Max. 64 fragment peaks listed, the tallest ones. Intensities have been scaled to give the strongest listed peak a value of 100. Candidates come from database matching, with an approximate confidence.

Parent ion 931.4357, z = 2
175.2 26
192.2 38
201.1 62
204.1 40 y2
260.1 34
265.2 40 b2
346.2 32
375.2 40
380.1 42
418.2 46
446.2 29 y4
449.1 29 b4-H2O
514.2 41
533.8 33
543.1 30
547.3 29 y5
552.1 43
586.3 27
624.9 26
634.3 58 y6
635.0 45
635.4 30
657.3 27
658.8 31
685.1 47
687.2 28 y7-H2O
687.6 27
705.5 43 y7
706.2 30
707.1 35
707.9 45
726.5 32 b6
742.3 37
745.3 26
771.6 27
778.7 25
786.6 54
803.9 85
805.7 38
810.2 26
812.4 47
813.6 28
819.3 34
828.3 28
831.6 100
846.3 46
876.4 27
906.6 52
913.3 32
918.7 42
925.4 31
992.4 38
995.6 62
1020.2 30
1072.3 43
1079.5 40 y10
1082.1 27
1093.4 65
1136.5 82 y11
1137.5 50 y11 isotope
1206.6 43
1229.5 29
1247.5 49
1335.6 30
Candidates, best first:
1. YTTTMQGPNYASTEIGK [99%]
Modifications: none; Formula: C80H124N20O29S; Bonds covered: 8 of 16; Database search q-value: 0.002; Protein match: Phycocyanin, alpha subunit (Tery_5048, Q10UW8); Position in protein: 65-81; Organism: Trichodesmium erythraeum; Peptide ends: one end was not made by the enzyme; Stretches of unproven order: Y1-T2, T3-Q6, P8-Y10, E14-I15, G16-K17

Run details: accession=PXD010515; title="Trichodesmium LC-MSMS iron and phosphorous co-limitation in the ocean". The sample derives from Trichodesmium erythraeum IMS101. The sample: strain: IMS101. The proteins were cleaved with trypsin. Acquired on Orbitrap Fusion. Expect fragment mass errors of up to 0.5 m/z.